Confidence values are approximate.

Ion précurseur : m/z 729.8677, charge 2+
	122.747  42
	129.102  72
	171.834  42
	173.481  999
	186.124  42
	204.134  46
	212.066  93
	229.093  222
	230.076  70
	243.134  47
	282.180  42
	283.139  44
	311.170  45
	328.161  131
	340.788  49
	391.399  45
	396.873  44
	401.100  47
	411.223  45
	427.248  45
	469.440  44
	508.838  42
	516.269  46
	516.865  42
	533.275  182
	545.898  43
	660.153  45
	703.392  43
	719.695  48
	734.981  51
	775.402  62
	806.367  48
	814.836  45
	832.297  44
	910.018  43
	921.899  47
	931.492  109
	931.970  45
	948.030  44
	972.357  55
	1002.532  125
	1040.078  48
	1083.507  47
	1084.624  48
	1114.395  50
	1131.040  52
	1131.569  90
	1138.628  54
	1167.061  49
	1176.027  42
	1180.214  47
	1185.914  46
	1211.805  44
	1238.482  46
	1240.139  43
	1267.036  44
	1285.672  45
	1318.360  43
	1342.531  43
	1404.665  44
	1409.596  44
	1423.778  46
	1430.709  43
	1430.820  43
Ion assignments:
m/z 533.275: y5
m/z 775.402: y7 +LE
m/z 931.492: y9 +GV
m/z 1002.532: y10 +A
m/z 1131.569: y11 +E
m/z 229.093: b2 +NN
m/z 328.161: b3 +V
m/z 129.102: y1-H2O
m/z 212.066: b2-NH3
m/z 411.223: int(LEPA)
Putative peptide: NNVEAGVLEPAMSK
Estimated confidence: probable
Modified residues: none
Theoretical neutral mass: 1457.7184 Da
Protein: T-complex protein 1 subunit alpha (CHLRE_10g439100v5, A8IIP9)
Protein's organism: Chlamydomonas reinhardtii

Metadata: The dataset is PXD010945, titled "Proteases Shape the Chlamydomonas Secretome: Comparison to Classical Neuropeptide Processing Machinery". Sample origin: Chlamydomonas reinhardtii. Sample conditions: material: soluble secretome of mating gametes; extract: SDS-PAGE gel slice, tryptic digest. Digestion: trypsin. MS instrument: Orbitrap Fusion | fragmentation: HCD.